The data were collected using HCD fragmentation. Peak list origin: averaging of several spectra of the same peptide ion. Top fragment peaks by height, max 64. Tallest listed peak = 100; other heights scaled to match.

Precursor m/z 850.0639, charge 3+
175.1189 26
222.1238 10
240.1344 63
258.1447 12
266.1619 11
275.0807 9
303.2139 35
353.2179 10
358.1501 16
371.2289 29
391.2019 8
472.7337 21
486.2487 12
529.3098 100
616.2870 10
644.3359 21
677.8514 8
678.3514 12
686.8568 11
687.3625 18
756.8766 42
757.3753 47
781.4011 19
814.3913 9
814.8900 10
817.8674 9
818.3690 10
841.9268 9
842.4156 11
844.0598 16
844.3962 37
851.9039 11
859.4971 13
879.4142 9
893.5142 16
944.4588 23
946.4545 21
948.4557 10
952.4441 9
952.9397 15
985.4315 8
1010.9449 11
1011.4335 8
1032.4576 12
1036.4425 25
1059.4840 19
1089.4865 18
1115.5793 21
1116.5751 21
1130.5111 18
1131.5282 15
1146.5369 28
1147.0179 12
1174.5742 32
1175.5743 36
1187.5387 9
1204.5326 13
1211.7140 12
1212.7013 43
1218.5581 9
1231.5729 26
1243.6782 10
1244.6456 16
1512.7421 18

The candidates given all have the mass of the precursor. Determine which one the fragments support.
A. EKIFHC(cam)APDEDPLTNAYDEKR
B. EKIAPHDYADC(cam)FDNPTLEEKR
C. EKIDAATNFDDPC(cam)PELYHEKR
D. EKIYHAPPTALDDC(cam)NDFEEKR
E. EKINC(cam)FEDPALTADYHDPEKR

Selected: E, EKINC(cam)FEDPALTADYHDPEKR.

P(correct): 99%
Fragment matches:
175.1189,y1
303.2139,y2
529.3098,y4
644.3359,y5
781.4011,y6
391.2019,y6++
944.4588,y7
472.7337,y7++
1059.4840,y8
1231.5729,y10
616.2870,y10++
1512.7421,y13
756.8766,y13++
814.3913,y14++
952.4441,y16++
1032.4576,y17++
1089.4865,y18++
258.1447,b2
371.2289,b3
1036.4425,b8
1204.5326,b10
1187.5387,b20++
240.1344,b2-H2O
353.2179,b3-H2O
844.0598,parent-H2O+++
844.3962,parent-NH3+++
275.0807,internal NC(cam)
757.3753,y13++ 13C
814.8900,y14++ 13C
952.9397,y16++ 13C